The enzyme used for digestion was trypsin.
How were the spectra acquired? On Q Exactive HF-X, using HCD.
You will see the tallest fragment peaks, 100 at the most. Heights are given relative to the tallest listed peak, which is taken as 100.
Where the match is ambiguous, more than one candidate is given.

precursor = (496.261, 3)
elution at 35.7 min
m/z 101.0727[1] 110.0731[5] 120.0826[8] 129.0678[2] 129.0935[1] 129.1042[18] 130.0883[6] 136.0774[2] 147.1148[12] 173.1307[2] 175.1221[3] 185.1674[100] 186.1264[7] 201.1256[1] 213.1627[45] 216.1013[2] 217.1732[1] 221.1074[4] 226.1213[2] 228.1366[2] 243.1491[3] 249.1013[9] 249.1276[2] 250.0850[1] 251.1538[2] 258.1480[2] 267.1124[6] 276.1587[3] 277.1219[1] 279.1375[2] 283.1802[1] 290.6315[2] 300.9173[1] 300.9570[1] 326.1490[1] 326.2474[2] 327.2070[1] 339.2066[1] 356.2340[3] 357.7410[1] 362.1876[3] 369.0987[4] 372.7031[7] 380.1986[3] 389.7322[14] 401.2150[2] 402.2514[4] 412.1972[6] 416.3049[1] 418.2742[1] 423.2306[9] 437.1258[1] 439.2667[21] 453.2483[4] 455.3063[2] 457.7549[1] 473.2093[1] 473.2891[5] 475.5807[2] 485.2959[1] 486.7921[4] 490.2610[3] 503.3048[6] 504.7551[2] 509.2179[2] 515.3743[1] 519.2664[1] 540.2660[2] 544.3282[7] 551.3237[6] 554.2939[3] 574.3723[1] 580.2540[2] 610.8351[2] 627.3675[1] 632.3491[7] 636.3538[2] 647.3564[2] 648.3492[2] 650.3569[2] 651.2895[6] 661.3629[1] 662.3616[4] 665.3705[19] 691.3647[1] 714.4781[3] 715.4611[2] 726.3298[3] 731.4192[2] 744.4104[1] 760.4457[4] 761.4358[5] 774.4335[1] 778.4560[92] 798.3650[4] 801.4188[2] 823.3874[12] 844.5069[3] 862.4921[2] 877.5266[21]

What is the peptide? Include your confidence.
EHLVGKPGEFSMR
Estimated confidence: 0.99

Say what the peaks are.
- y(7), 823.3874
- b(2)-H2O, 249.1013
- imm(F), 120.0826
- b(2), 267.1124
- y(7)(2+), 412.1972
- b(7), 761.4358
- imm(H), 110.0731
- y(12)(3+), 453.2483
- y(10)(2+), 554.2939
- b(3), 380.1986
- b(3)-H2O, 362.1876
- y(6), 726.3298
- y(1), 175.1221
- precursor-H2O(3+), 490.2610
- b(6)-NH3, 647.3564
- y(4), 540.2660
- b(8)-NH3(2+), 401.2150
- y(11)(2+), 610.8351
- y(9)(2+), 504.7551
- b(7)-NH3, 744.4104
- y(5)-H2O(2+), 326.1490
Likely interfering peptide: HEQNAAFM[+15.9949]AAGIGR, 3+, precursor 496.91. Ions: y(4) 402.2514, y(5) 473.2891, b(4) 509.2179, y(6) 544.3282, b(5) 580.2540, b(6) 651.2895, y(7) 691.3647, b(7) 798.3650